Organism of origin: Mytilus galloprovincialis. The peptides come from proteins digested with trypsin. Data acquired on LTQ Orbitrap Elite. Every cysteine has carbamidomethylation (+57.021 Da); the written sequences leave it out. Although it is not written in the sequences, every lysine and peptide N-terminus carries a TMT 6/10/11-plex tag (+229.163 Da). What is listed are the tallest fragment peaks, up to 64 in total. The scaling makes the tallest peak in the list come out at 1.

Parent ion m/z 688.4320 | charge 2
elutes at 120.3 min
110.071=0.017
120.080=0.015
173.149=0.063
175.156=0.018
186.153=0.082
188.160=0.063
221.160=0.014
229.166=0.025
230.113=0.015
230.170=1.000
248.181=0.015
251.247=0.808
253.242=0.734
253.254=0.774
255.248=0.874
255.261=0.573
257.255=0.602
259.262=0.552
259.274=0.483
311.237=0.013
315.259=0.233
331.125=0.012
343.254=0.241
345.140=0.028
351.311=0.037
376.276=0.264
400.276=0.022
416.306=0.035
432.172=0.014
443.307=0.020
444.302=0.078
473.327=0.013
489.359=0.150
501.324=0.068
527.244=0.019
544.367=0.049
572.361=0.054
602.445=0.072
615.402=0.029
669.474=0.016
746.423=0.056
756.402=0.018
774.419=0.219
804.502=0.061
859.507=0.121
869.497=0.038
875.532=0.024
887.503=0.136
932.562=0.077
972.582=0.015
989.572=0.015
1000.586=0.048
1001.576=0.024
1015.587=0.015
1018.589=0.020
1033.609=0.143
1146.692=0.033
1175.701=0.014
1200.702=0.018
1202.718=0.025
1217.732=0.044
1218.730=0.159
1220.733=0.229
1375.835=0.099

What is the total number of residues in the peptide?
Peptide length = 9 residues.

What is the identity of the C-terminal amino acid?
Lysine (K).

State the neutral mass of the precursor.
First m/z − 1.00728, then × 2: 1374.849 Da.

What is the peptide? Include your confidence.
1. LTGADSLLK - 0.99

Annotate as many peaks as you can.
ion	m/z
y1	376.276
y2	489.359
y3	602.445
y5	804.502
y6	875.532
y7	932.562
y8	1033.609
b1	343.254
b2	444.302
b3	501.324
b4	572.361
b6	774.419
b7	887.503
b8	1000.586
b6-H2O	756.402
b7-H2O	869.497
a1	315.259
a2	416.306
a3	473.327
a4	544.367
a6	746.423
a7	859.507
int TGA	230.113
int GADS	331.125
int TGAD	345.140
whole tag	230.170

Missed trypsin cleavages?
The peptide contains none.

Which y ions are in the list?
y1, y2, y3, y5, y6, y7 and y8.

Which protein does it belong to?
Sodium/potassium-transporting ATPase subunit beta (MGAL_10B069418, A0A8B6G2E0), residues 72 to 80.

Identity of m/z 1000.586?
The ion observed at m/z 1000.586 is b8. It represents the first 8 residues (LTGADSLL), charge 1+.